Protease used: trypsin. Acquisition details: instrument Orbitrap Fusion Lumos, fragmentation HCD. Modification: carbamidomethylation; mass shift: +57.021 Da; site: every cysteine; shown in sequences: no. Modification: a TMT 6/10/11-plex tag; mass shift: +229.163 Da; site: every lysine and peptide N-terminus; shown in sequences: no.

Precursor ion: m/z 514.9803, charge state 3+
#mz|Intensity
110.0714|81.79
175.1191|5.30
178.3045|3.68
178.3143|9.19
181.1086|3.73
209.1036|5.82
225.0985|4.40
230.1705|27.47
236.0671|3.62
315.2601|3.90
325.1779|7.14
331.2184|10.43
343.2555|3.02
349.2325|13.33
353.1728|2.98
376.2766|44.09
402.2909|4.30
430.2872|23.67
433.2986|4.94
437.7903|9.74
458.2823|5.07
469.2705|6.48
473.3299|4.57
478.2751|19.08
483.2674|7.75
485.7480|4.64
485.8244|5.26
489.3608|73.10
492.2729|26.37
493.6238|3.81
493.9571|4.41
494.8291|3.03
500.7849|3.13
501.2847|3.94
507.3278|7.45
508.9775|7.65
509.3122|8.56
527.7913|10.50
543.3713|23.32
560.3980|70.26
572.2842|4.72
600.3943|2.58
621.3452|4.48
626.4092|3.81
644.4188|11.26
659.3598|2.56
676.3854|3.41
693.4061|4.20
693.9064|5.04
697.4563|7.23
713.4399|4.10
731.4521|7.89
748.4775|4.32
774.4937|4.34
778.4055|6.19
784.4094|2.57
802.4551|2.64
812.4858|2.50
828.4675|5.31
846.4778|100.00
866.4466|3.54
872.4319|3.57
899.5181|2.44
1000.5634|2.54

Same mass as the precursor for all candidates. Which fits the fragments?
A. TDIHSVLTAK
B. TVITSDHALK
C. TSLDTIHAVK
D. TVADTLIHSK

The answer is TVITSDHALK, option B.

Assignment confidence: high
Fragment assignments:
110.0714 imm H
181.1086 int. HA-CO
209.1036 int. HA
230.1705 cleaved tag
331.2184 b1
349.2325 y4++
376.2766 y1
402.2909 a2
430.2872 b2
483.2674 b7-H2O++
489.3608 y2
492.2729 b7++
500.7849 y7++
501.2847 y7++ 13C
508.9775 p-H2O+++
509.3122 p-H2O+++ 13C
527.7913 b8++
543.3713 b3
560.3980 y3
626.4092 b4-H2O
644.4188 b4
697.4563 y4
713.4399 b5-H2O
731.4521 b5
812.4858 y5
828.4675 b6-H2O
846.4778 b6
899.5181 y6
1000.5634 y7